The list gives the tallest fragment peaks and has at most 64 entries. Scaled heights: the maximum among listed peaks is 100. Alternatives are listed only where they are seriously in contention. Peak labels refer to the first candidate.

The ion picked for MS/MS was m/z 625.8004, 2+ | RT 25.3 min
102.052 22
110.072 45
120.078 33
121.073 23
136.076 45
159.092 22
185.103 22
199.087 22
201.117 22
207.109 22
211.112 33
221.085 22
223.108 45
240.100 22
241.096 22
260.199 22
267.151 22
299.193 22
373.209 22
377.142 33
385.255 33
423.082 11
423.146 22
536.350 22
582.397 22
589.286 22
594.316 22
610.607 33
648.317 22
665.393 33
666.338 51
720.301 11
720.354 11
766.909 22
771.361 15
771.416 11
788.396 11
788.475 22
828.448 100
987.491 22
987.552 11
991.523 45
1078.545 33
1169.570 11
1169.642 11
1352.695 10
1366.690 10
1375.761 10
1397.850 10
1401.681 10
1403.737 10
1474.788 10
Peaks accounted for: 260.199 y2 | 536.350 y4 | 665.393 y5 | 828.448 y6 | 991.523 y7 | 1078.545 y8 | 136.076 Y immonium
Proposed sequence: GDSYYEYLLK (confident)
Modified residues: none | Chemical formula: C59H83N11O19 | Monoisotopic mass: 1249.5867 Da | Precursor mass error: -0.3 ppm | Share of listed intensity explained: 24% | Cleavages seen: 6 of 9 | Order taken from the database: G1-D2, Y7-L8, L9-K10

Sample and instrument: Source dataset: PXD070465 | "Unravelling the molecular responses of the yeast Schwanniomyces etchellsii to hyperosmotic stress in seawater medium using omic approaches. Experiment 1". Cells lysed, protein cleaned on 1D SDS-PAGE gel, trypsin digestion; nanoLC C18, 45 min gradient, TripleTOF 6600plus in SWATH mode, spectral library from gel slices. Recorded for this sample: organism: Schwanniomyces etchellsii; strain: CECT 11406; material: yeast cells. Proteolysis was carried out with trypsin. Spectra were acquired on TripleTOF 6600+.